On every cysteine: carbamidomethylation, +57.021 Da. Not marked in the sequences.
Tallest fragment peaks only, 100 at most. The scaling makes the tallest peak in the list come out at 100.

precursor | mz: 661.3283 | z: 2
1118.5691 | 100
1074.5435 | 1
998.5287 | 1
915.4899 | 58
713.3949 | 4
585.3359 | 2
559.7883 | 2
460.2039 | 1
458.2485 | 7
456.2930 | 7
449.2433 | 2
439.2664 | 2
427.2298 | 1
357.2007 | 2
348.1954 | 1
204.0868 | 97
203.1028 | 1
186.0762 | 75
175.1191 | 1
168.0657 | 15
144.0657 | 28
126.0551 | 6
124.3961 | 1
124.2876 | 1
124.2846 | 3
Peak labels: 175.1191 (y1 +R), 456.2930 (y4 +PLA), 585.3359 (y5 +E), 713.3949 (y6 +Q), 357.2007 (y6^2), 439.2664 (y4-NH3), 348.1954 (y6-H2O^2)
Suggested sequence: T[+203.0794]T[+203.0794]QEPLAR
Posterior probability: 0.40

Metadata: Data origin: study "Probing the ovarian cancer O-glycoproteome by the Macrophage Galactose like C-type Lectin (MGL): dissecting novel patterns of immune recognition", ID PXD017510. The biological source of the sample is Homo sapiens. Recorded for this sample: strain: SKOV-3; material: total cell lysate; genotype: COSMC knockout (SimpleCell); medium: McCoy's 5a with 10% fetal calf serum; health: ovarian cancer; extract: VVA lectin weak affinity chromatography Tn-glycopeptide enrichment. Protease for the digest: trypsin. The peptide ions were fragmented by HCD; the mass spectrometer was Orbitrap Fusion.